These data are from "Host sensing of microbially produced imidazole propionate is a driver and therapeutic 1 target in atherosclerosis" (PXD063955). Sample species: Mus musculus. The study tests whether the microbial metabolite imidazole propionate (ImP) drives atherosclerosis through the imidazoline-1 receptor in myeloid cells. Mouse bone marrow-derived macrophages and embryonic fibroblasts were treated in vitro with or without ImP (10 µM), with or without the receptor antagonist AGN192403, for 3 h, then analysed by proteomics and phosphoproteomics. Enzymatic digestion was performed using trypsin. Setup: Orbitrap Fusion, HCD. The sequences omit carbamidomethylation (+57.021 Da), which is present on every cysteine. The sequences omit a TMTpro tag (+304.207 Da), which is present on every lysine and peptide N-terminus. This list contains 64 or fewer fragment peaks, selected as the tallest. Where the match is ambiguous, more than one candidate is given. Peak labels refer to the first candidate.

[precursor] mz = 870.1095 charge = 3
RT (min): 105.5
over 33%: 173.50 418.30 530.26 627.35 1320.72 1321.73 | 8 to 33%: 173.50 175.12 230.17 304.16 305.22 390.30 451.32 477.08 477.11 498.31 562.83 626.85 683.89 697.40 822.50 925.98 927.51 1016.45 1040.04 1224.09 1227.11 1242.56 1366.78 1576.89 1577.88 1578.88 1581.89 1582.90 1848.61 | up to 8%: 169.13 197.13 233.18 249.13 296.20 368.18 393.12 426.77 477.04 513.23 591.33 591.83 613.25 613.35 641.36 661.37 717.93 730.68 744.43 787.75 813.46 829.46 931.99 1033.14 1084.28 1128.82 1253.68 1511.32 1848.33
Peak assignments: 175.12 y1, 304.16 y2, 530.26 y4, 1016.45 y8, 1242.56 y10, 498.31 b3(2+), 562.83 b4(2+), 627.35 b5(2+), 1366.78 b6, 683.89 b6(2+), 925.98 b10(2+), 1040.04 b12(2+), 513.23 y4-17, 305.22 tag ion
Interpretation: KEEEELPEEELDPEER
How sure: confident
Calculated mass: 2607.3049 Da
Error: +0.7 ppm
Matched intensity: 32%
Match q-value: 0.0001
From protein: AT-rich interactive domain-containing protein 4A (Arid4a, F8VPQ2)
Residues: 297-312
Species: Mus musculus
Observed mass: 2607.307 Da